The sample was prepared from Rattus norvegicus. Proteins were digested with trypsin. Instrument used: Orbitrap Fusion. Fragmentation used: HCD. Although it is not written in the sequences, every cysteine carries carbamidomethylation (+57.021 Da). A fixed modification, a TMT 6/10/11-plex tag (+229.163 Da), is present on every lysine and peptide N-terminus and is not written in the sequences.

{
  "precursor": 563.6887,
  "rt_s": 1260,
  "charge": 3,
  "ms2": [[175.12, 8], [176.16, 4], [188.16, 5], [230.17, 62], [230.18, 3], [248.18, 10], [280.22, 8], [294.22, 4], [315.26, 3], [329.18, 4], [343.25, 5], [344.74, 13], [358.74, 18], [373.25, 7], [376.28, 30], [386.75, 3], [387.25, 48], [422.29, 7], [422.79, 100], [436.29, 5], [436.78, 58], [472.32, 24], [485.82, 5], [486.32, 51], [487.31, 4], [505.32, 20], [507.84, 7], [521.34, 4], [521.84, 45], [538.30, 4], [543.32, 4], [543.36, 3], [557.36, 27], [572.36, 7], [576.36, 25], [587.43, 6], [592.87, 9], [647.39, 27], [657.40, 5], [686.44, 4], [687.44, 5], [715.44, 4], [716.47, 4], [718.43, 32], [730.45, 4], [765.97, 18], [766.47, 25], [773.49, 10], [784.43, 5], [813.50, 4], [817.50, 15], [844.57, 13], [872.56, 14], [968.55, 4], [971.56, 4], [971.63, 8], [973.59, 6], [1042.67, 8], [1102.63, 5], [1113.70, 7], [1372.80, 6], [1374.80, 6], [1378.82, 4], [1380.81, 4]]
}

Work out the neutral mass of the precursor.
A neutral mass of 1688.044 Da follows from (m/z − 1.00728) × 3.

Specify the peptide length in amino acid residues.
It contains 9 residues.

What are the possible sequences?
- KENAVLAEK: high, 98%

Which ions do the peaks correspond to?
- 230.17: cleaved tag
- 376.28: y1
- 557.36: b6^2
- 576.36: y3
- 505.32: y2
- 358.74: b2^2
- 592.87: b7^2
- 1113.70: b6
- 973.59: y7
- 587.43: b1
- 657.40: b8^2
- 1102.63: y8
- 294.22: b1^2
- 716.47: b2
- 487.31: y2-18

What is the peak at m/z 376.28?
The peak at m/z 376.28 is the ion y1, which here means the last residue (K), charge 1+.

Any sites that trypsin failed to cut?
1 altogether: after K1.

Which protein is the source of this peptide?
Sulfhydryl oxidase 1 (Qsox1, Q6IUU3), residues 382 to 390.

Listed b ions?
b1, b2, b6, b7 and b8.